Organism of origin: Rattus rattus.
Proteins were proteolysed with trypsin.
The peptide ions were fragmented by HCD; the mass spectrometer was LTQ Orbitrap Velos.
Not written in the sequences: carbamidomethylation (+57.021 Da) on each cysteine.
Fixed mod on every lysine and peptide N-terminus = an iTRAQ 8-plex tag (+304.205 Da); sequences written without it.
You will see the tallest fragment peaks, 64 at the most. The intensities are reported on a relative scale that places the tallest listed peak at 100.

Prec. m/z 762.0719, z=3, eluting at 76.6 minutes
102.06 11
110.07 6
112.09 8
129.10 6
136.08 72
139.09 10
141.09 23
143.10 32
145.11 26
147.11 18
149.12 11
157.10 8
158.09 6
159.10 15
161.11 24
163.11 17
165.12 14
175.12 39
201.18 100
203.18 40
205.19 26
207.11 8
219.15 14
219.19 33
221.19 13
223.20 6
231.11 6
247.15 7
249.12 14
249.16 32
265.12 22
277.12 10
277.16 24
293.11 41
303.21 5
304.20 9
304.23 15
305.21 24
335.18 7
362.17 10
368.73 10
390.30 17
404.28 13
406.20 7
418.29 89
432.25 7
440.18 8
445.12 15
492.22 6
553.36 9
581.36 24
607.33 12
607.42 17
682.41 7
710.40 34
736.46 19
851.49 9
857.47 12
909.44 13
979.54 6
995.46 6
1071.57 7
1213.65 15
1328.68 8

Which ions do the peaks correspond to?
175.12 → y1 +R
607.42 → y2 +K
736.46 → y3 +E
368.73 → y3^2+
851.49 → y4 +D
979.54 → y5 +Q
1213.65 → y7 +SF
607.33 → y7^2+
1328.68 → y8 +D
418.29 → b1 +L
581.36 → b2 +Y
710.40 → b3 +E
857.47 → b4 +F
1071.57 → b6 +VD
158.09 → y1-NH3
390.30 → a1
553.36 → a2
682.41 → a3
362.17 → internal FVD
440.18 → internal YEF
102.06 → E immonium
112.09 → R-NH3 immonium
136.08 → Y immonium
305.21 → cleaved tag

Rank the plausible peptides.
LYEFVDSFQDEKR, probability 99%

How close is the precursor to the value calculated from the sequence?
theoretical_mz=762.0738; error=-2.5 ppm.

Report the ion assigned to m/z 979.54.
m/z 979.54 corresponds to y5, i.e. the last 5 residues (QDEKR), charge 1+.

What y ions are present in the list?
y1, y2, y3, y4, y5, y7 and y8.